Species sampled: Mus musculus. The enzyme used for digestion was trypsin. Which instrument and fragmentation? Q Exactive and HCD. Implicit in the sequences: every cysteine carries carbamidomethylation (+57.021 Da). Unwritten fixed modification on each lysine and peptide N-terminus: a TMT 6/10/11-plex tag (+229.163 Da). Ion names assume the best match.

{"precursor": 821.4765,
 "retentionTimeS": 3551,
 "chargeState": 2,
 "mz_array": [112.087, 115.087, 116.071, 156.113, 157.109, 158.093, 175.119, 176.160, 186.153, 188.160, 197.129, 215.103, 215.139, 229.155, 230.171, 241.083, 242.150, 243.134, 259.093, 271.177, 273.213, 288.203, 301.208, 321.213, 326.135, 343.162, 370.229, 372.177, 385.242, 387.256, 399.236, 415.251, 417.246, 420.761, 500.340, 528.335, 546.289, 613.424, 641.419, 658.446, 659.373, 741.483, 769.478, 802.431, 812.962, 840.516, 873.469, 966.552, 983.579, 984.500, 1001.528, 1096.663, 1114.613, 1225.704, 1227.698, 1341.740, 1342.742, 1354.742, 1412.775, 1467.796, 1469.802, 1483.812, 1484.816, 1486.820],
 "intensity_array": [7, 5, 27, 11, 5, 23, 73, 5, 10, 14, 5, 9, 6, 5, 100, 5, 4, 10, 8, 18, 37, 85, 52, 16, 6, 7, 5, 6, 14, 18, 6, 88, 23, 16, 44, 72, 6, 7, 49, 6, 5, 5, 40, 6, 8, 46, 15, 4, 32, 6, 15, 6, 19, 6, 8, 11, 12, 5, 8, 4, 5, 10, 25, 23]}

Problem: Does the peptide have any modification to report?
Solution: Yes. To be listed: methylation on E7.

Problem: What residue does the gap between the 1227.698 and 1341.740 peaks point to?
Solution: A difference of 114.042 is observed; it matches asparagine (N), residue mass 114.043.

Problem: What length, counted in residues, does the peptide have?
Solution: The peptide is 12 residues long.

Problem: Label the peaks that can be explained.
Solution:
- 175.119: y1+ +R
- 288.203: y2+ +L
- 417.246: y3+ +E
- 546.289: y4+ +E
- 659.373: y5+ +I
- 802.431: y6+ +E(+14.02)
- 873.469: y7+ +A
- 1001.528: y8+ +Q
- 1114.613: y9+ +L
- 1227.698: y10+ +L
- 1341.740: y11+ +N
- 301.208: b1+ +A
- 415.251: b2+ +N
- 528.335: b3+ +L
- 641.419: b4+ +L
- 769.478: b5+ +Q
- 840.516: b6+ +A
- 983.579: b7+ +E(+14.02)
- 1096.663: b8+ +I
- 1225.704: b9+ +E
- 1354.742: b10+ +E
- 157.109: y1-H2O+
- 158.093: y1-NH3+
- 271.177: y2-NH3+
- 399.236: y3-H2O+
- 984.500: y8-NH3+
- 966.552: b7-NH3+
- 273.213: a1+
- 387.256: a2+
- 500.340: a3+
- 613.424: a4+
- 741.483: a5+
- 812.962: parent-NH3++
- 215.103: AE(+14.02) internal
- 215.139: IE-CO internal
- 241.083: EE-H2O internal
- 242.150: LQ internal
- 243.134: IE internal
- 259.093: EE internal
- 343.162: QAE(+14.02) internal
- 372.177: IEE internal
- 112.087: immonium R-NH3
- 230.171: cleaved tag
- 1342.742: y11+ isotope

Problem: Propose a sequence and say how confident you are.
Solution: ANLLQAE(+14.02)IEELR (probable)

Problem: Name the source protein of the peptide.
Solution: Myosin-2 (Myh2, G3UW82), residues 1685 to 1696 (shared; other genes: 2).

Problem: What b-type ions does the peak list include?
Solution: b1, b2, b3, b4, b5, b6, b7, b8, b9 and b10.

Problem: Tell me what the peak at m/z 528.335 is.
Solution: m/z 528.335 corresponds to b3+, i.e. the first 3 residues (ANL), charge 1+.